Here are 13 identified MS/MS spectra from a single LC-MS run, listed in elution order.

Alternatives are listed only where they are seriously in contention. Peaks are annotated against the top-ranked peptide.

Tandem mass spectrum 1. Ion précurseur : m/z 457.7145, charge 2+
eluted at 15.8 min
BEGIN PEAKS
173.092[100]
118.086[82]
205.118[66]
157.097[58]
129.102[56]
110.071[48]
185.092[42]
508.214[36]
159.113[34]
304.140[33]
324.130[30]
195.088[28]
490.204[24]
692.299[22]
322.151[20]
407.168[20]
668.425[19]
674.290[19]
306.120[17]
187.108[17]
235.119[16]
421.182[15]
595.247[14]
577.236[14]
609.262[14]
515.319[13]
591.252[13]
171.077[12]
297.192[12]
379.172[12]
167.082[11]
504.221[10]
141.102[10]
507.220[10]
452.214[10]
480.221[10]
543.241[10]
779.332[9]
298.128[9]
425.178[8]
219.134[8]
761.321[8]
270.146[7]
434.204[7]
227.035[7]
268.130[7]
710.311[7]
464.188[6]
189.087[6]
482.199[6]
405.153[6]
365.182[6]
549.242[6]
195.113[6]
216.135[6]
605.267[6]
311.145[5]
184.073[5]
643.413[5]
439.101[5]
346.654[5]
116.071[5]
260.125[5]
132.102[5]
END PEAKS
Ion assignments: Imm-H 110.071, y1 118.086, a2 157.097, b2-18 167.082, internal-TS-18 171.077, b2 185.092, y2-18 187.108, internal-TS 189.087, internal-HG 195.088, y2 205.118, internal-PH 235.119, b3-18 304.140, internal-HGE-18 306.120, b3 322.151, internal-HGE 324.130, b7-18(2+) 346.654, b4 379.172, internal-PHGE 421.182, internal-HGET 425.178, a5 480.221, b5-18 490.204, b5 508.214, b6-18 591.252, b6 609.262, b7-18 692.299, b7 710.311, b8-18 779.332
Rank 1: SPHGETTSV
Match confidence: confident, 99%
Mods: none
Calculated mass: 913.4141 Da
Residues whose order the peaks leave open: S1-P2

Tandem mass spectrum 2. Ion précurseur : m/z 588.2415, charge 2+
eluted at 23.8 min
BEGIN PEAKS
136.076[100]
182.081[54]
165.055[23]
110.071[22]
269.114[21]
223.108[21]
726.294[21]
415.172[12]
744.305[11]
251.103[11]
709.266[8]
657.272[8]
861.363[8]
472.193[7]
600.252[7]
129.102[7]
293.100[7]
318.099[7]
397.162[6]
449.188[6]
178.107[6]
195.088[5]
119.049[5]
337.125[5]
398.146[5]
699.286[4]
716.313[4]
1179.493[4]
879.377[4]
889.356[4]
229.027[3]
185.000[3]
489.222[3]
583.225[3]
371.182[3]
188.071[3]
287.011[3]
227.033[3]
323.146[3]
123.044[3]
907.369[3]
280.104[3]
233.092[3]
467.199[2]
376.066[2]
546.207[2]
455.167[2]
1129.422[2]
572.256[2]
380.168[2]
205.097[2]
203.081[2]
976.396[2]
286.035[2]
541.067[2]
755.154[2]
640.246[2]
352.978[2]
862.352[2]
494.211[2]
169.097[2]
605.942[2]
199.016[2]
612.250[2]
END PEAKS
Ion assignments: Imm-H 110.071, Imm-Y 136.076, y1 182.081, internal-HG 195.088, y2-18 251.103, y2 269.114, internal-HGQ 323.146, internal-HGQG 380.168, b3-18 397.162, b3-17 398.146, b3 415.172, b4-17 455.167, b4 472.193, a5 572.256, b5-17 583.225, b5 600.252, b6-17 640.246, b6 657.272, a7 716.313, b7-18 726.294, b7 744.305, a8 879.377, b8-18 889.356, b8 907.369, b9-18 976.396
Rank 1: YNHGQGSYSY
Match confidence: confident, 99%
Mods: none
Calculated mass: 1174.4680 Da
Residues whose order the peaks leave open: Y1-H3

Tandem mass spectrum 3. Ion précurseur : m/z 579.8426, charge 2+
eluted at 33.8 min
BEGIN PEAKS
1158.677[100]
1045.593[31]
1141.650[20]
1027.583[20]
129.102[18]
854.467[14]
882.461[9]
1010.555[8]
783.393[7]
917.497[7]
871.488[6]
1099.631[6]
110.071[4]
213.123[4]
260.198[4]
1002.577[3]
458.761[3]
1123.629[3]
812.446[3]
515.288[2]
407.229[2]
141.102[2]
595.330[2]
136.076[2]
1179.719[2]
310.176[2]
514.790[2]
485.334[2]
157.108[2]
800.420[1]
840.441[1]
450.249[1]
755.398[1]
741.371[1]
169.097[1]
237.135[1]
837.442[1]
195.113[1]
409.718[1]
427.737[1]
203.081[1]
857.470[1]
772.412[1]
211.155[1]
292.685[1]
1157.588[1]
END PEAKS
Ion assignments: y2 260.198, b8(2+) 450.249, b5-17 595.330, b7-17 783.393, b7 800.420, b8-17 882.461, y9 1002.577, b9-17 1010.555, b9 1027.583, parent 1158.677
Rank 1: RVAREMGVKL
Match confidence: fairly confident, 90%
Mods: none
Calculated mass: 1157.6703 Da
Residues whose order the peaks leave open: V2-G7

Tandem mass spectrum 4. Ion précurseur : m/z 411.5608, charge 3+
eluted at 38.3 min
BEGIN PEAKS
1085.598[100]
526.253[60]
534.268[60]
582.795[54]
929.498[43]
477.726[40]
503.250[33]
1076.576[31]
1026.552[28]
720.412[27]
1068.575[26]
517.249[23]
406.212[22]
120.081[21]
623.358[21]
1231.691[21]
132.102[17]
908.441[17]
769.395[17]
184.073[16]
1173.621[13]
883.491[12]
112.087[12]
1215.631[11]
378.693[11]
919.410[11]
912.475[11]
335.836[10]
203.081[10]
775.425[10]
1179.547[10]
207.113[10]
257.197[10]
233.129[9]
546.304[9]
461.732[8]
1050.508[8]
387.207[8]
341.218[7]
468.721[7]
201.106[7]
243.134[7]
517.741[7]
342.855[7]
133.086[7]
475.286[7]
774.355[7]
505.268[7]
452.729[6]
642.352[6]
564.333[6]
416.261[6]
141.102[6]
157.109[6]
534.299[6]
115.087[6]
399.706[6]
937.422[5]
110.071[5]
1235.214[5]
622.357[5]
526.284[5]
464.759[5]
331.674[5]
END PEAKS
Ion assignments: Imm-R-17 112.087, Imm-F 120.081, b6(2+) 399.706, b8(2+) 534.299, y4-17 546.304, y8 1076.576
Rank 1: RPMREQLRF
Match confidence: fairly confident, 90%
Mods: none
Calculated mass: 1231.6608 Da
Residues whose order the peaks leave open: P2-Q6, L7-R8

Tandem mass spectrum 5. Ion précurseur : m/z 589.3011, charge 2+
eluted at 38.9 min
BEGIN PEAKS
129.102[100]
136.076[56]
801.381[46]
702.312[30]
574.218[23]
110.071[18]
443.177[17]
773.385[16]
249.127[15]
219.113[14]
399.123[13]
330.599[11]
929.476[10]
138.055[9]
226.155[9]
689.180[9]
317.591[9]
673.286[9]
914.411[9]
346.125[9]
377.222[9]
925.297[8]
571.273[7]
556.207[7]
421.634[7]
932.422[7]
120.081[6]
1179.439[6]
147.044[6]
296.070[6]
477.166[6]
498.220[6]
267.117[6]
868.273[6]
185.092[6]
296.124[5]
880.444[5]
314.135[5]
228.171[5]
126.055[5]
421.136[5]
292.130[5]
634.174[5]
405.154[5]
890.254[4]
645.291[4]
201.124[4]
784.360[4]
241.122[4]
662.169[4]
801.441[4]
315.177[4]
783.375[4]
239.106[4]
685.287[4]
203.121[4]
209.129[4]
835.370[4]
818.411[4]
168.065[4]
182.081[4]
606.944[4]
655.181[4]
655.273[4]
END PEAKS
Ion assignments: b2-17 209.129, b2 226.155, y2 249.127, internal-PSE-18 296.124, internal-PSE 314.135, internal-SEE 346.125, y3 377.222, internal-PSEE 443.177, internal-SEEM 477.166, b5 571.273, internal-PSEEM 574.218, internal-PSEEMV 673.286, b6-17 685.287, b6 702.312, a7 773.385, b7-18 783.375, b7-17 784.360, b7 801.381, b8 929.476
Rank 1: KPSEEMVKMV
Match confidence: confident, 99%
Mods: none
Calculated mass: 1176.5883 Da
Residues whose order the peaks leave open: K1-P2, S3-E5, M9-V10

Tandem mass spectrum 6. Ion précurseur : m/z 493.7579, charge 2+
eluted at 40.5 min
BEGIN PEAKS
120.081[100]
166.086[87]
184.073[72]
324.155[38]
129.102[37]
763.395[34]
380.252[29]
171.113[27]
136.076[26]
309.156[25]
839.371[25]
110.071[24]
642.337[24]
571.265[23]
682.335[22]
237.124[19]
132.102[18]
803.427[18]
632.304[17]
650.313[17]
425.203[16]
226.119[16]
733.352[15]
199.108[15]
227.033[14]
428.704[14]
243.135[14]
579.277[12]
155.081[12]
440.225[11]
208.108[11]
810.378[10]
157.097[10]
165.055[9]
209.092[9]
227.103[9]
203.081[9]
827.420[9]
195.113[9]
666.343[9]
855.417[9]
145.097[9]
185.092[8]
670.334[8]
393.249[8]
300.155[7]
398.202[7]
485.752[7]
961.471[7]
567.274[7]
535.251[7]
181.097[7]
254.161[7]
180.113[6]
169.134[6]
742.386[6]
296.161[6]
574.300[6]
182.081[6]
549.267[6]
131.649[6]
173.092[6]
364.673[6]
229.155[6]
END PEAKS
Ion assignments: y1 132.102, y2-17 243.135, b2 254.161, y3-17 300.155, b4 440.225, b5 571.265, a6 642.337, b6 670.334, y7 733.352, a8 827.420, b8 855.417
Rank 1: RPGEMVGQL
Match confidence: fairly confident, 90%
Mods: none
Calculated mass: 985.5015 Da
Residues whose order the peaks leave open: R1-P2, G3-E4, G7-Q8
Probable co-eluting peptide: TPPEPGATAF (2+, m/z 494.24): y1 166.086, b2 199.108, y2 237.124, b3 296.161, b4 425.203, b6 579.277, b7 650.313

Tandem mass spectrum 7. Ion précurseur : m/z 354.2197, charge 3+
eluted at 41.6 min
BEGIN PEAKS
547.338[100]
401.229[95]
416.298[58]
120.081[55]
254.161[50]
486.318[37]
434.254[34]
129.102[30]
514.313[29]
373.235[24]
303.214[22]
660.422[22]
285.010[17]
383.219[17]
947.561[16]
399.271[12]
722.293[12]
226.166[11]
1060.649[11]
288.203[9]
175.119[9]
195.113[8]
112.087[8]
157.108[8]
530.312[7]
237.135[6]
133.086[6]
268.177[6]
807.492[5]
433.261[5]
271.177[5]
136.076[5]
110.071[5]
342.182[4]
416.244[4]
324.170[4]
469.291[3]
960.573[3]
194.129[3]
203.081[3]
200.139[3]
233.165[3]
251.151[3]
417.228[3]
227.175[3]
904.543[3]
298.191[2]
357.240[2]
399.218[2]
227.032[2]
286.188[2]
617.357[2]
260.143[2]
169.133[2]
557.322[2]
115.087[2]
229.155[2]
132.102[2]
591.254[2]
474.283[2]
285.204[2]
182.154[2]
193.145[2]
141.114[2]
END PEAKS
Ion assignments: Imm-R-17 112.087, Imm-F 120.081, y1 132.102, y3-17(2+) 200.139, a2 226.166, b2-17 237.135, b2 254.161, internal-MK 260.143, y2-17 271.177, internal-KR 285.204, y2 288.203, a3 373.235, b3-18 383.219, y3-17 399.271, b3 401.229, internal-MKR 416.244, y3 416.298, a4 486.318, b4 514.313, y4-17 530.312, y4 547.338, y5 660.422, y6 807.492, y7 904.543, parent 1060.649
Rank 1: RPFLMKRL
Match confidence: confident, 99%
Mods: none
Calculated mass: 1059.6375 Da
Residues whose order the peaks leave open: none

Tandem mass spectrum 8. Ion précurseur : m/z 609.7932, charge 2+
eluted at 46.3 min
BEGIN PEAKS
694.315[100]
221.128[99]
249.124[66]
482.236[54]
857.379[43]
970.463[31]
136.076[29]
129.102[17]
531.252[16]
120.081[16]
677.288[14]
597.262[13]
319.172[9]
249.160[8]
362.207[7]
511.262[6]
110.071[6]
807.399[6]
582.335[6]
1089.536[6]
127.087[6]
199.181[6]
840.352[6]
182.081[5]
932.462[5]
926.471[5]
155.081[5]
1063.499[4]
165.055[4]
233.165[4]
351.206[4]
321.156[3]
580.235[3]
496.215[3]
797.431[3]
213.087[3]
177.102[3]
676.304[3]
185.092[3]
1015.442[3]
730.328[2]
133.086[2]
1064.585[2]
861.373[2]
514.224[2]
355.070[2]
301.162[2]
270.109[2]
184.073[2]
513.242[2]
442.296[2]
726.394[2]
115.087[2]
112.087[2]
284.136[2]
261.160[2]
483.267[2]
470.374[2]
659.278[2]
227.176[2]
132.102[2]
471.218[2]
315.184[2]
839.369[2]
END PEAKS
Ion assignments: Imm-R-17 112.087, Imm-F 120.081, Imm-Y 136.076, y1 182.081, internal-PD-28 185.092, internal-PD 213.087, a2 221.128, internal-FI-28 233.165, b2 249.124, internal-FI 261.160, internal-PDG 270.109, internal-GSR 301.162, y2-17 321.156, b3 362.207, y4 482.236, internal-PDGSR 513.242, y5-17 580.235, y5 597.262, y6-18 676.304, y6-17 677.288, y6 694.315, y7-18 839.369, y7-17 840.352, y7 857.379, y8 970.463
Rank 1: TFIYPDGSRY
Match confidence: confident, 99%
Mods: none
Calculated mass: 1217.5717 Da
Residues whose order the peaks leave open: T1-F2, G7-R9

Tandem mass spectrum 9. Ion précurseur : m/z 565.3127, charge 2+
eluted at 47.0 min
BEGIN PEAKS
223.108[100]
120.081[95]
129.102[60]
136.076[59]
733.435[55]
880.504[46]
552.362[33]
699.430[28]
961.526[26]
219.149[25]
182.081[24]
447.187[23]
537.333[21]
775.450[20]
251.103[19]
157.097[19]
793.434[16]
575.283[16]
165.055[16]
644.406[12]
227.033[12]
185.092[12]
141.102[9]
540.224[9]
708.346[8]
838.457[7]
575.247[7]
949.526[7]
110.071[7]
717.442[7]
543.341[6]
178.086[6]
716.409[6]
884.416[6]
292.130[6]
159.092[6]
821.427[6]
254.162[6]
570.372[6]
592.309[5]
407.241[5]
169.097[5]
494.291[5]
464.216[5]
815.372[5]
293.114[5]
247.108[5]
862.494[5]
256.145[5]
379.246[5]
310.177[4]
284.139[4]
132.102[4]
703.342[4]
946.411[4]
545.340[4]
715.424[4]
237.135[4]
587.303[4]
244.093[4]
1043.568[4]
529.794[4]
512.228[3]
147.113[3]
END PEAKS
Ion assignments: y1 132.102, a2 141.102, Imm-W 159.092, b2 169.097, y8(2+) 529.794, y4 545.340, y5 644.406, y6 775.450, y7 961.526
Rank 1: APWMVKREL
Match confidence: fairly confident, 90%
Mods: none
Calculated mass: 1128.6114 Da
Residues whose order the peaks leave open: K6-E8
Probable co-eluting peptide: SYFPRGLKY (2+, m/z 565.80): y1 182.081, b2 251.103, y2 310.177, b6 708.346, y6 733.435, b7 821.427, y7 880.504, b8 949.526, y8 1043.568

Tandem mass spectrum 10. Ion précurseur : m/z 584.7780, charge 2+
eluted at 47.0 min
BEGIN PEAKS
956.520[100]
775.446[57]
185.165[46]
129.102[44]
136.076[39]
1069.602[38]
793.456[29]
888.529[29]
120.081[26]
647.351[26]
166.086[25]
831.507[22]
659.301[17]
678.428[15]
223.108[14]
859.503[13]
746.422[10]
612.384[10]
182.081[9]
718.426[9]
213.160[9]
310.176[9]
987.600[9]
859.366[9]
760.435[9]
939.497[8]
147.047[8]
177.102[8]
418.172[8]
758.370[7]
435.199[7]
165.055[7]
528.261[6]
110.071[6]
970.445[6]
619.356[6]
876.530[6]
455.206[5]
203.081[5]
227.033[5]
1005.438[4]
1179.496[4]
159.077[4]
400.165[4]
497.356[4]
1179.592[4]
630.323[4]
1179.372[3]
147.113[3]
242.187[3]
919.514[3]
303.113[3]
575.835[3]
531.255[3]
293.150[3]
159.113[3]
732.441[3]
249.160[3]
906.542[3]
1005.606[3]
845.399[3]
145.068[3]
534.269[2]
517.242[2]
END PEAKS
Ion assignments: Imm-F 120.081, y1 166.086, y2 223.108, b5 528.261, b6 659.301, b7 758.370, b8 845.399
Rank 1: KPMGNMVSTGF
Match confidence: fairly confident, 90%
Mods: none
Calculated mass: 1167.5417 Da
Residues whose order the peaks leave open: K1-N5
Probable co-eluting peptide: VLYDRVLKY (2+, m/z 584.84): y1 182.081, b2 213.160, y2 310.176, b5 647.351, y5 678.428, b6 746.422, y6 793.456, b7 859.503, y7 956.520, b8 987.600, y8 1069.602

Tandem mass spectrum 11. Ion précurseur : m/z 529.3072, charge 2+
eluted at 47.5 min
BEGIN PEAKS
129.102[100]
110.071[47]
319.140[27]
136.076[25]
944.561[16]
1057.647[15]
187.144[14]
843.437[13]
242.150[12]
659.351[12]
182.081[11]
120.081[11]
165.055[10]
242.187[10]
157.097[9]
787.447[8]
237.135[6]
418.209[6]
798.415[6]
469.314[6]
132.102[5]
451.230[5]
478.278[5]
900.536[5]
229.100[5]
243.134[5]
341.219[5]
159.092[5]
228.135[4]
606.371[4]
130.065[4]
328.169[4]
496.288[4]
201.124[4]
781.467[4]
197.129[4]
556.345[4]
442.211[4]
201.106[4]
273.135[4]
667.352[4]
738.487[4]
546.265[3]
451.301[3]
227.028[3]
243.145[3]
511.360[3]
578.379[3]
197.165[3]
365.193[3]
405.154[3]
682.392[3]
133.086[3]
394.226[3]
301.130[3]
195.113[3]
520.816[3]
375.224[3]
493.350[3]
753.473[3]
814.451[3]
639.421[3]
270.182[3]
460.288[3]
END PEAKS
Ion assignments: y1 132.102, y2-18 242.187, y3 375.224, b7 798.415, y7-18 814.451
Rank 1: KPMVNLDKL
Match confidence: fairly confident, 90%
Mods: none
Calculated mass: 1056.6002 Da
Residues whose order the peaks leave open: K1-L6
Probable co-eluting peptide: GVLKIQVHY (2+, m/z 528.81): b2 157.097, y1 182.081, b3 270.182, y2 319.140, y3 418.209, b5 511.360, y4 546.265, b6 639.421, y5 659.351, b7 738.487, y6 787.447, y7 900.536

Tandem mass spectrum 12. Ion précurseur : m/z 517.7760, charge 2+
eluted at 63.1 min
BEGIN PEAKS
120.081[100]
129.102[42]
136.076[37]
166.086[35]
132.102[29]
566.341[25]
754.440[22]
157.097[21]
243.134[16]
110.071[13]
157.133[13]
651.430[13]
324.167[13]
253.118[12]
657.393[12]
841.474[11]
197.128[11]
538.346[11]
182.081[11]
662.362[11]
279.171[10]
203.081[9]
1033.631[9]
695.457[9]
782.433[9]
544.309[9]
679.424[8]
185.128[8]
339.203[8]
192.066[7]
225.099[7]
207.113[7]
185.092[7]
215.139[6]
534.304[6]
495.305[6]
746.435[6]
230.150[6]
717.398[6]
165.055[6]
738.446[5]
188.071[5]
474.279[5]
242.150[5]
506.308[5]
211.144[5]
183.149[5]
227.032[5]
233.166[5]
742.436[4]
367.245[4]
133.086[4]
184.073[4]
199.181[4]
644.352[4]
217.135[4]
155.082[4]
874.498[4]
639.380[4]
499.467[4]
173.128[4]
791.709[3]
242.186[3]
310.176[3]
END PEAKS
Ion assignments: Imm-F 120.081, y1 166.086, y2 253.118, internal-PLQ 339.203, b3 367.245, b4 495.305, a5 538.346, b5 566.341, a6 651.430, b6 679.424, a7 754.440, b7 782.433
Rank 1: RPLQALCSF
Match confidence: confident, 99%
Mods: none
Calculated mass: 1033.5379 Da
Residues whose order the peaks leave open: R1-L3

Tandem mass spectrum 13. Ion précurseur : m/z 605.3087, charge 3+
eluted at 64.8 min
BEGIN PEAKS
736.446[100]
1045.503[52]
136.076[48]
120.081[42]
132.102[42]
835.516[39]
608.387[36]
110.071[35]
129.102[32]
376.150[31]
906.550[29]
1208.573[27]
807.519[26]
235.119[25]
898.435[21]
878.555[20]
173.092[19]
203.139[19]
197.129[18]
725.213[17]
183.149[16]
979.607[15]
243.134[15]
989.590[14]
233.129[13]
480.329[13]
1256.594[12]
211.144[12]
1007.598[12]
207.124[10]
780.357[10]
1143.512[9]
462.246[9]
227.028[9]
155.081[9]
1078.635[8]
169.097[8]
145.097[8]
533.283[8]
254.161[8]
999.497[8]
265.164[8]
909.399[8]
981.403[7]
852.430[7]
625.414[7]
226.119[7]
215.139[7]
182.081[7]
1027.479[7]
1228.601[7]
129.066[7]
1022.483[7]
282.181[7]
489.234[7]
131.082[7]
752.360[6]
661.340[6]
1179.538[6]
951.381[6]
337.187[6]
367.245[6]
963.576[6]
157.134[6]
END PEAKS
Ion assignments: Imm-H 110.071, y1 132.102, Imm-Y 136.076, a2 183.149, b2 211.144, y2-17 243.134, b4 489.234, a7 752.360, b7 780.357, b9 1022.483, a11 1228.601, b11 1256.594
Rank 1: LPYDYGALEPHINAQI
Match confidence: fairly confident, 90%
Mods: none
Calculated mass: 1812.9046 Da
Residues whose order the peaks leave open: L1-P2, Y3-D4, Y5-A7, L8-E9, P10-H11, I12-Q15
Probable co-eluting peptide: RPILQQVATAL (2+, m/z 605.37): y2 203.139, b2 254.161, b3 367.245, b4 480.329, b5 608.387, b6 736.446, b7 835.516, b8 906.550, b9 1007.598, b10 1078.635

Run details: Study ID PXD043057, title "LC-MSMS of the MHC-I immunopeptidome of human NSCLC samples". Organism(s): Homo sapiens. The sample: material: lung tumor tissue; clinical group: non-small cell lung carcinoma; extract: MHC class I immunoprecipitation (W6/32), eluted peptides. The analysis was done without digesting the sample with a protease. Mass spectrometer: orbitrap.